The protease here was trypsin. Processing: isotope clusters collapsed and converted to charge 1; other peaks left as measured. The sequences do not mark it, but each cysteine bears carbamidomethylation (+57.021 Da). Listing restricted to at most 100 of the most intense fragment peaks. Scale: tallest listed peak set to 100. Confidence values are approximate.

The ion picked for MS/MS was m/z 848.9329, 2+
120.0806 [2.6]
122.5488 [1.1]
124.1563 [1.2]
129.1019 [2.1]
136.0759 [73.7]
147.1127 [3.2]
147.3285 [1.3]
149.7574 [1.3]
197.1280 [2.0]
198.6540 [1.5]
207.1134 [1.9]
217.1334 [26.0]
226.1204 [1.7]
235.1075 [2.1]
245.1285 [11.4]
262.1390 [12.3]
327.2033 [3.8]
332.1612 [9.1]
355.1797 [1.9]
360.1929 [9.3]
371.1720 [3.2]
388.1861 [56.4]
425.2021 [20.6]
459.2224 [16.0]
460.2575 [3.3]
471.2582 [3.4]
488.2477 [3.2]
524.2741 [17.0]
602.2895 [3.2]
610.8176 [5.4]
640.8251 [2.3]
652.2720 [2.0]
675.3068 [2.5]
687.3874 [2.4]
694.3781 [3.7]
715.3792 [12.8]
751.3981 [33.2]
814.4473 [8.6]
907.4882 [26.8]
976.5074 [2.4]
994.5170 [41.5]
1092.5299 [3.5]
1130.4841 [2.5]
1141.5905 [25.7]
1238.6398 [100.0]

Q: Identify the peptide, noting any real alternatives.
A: (-17.03)-QIYAPFSGVGGIVYDK 0.99

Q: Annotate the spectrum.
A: 147.11 = y1, 262.14 = y2, 425.20 = y3, 524.27 = y4, 694.38 = y6, 751.40 = y7, 907.49 = y9, 994.52 = y10, 1141.59 = y11, 1238.64 = y12, 388.19 = b3, 459.22 = b4, 129.10 = y1-H2O, 976.51 = y10-H2O, 610.82 = y12-H2O^2, 207.11 = b2-H2O, 197.13 = a2, 360.19 = a3, 217.13 = int PF-CO, 235.11 = int YA, 245.13 = int PF, 327.20 = int VGGI, 332.16 = int YAP, 488.25 = int PFSGV, 120.08 = immonium F, 136.08 = immonium Y

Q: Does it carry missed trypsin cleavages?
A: No missed sites.

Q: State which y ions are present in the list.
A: y1, y2, y3, y4, y6, y7, y9, y10, y11 and y12.

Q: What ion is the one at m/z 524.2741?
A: Peak at m/z 524.2741, assigned y4: the last 4 residues (VYDK), charge 1+.

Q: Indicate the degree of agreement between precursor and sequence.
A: The expected m/z is 848.9327, making the error +0.2 ppm.